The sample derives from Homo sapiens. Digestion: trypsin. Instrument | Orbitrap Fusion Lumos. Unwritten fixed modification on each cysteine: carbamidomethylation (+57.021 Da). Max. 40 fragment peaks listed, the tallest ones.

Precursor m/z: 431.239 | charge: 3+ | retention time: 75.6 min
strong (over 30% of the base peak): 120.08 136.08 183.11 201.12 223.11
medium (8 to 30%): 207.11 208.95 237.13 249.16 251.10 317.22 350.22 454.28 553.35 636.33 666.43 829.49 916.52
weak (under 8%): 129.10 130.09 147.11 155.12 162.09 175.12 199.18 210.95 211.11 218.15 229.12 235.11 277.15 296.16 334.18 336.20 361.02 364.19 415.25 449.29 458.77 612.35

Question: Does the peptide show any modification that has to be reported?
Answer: None to report.

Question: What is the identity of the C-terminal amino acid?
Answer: Lysine, written K.

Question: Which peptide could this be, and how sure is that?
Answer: EVFSYLVHVAK
Confidence: 99%
Could also be: none

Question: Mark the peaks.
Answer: 120.08 is Imm-F, 129.10 is y1-H2O, 130.09 is y1-NH3, 136.08 is Imm-Y, 147.11 is y1, 201.12 is a2, 207.11 is internal FS-CO, 211.11 is b2-H2O, 218.15 is y2, 223.11 is internal SY-CO, 229.12 is b2, 235.11 is internal FS, 237.13 is internal VH, 249.16 is internal YL-CO, 251.10 is internal SY, 277.15 is internal YL, 317.22 is y3, 334.18 is internal VFS, 336.20 is internal VHV, 350.22 is internal LVH, 364.19 is internal SYL, 415.25 is y7 2+, 449.29 is internal LVHV, 454.28 is y4, 458.77 is y8 2+, 553.35 is y5, 666.43 is y6, 829.49 is y7, 916.52 is y8

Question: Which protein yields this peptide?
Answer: 1-phosphatidylinositol 4,5-bisphosphate phosphodiesterase epsilon-1 (PLCE1, Q9P212), residues 623 to 633.

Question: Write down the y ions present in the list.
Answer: y1, y2, y3, y4, y5, y6, y7 and y8.

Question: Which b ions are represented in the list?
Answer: b2.

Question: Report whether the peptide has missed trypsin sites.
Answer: No.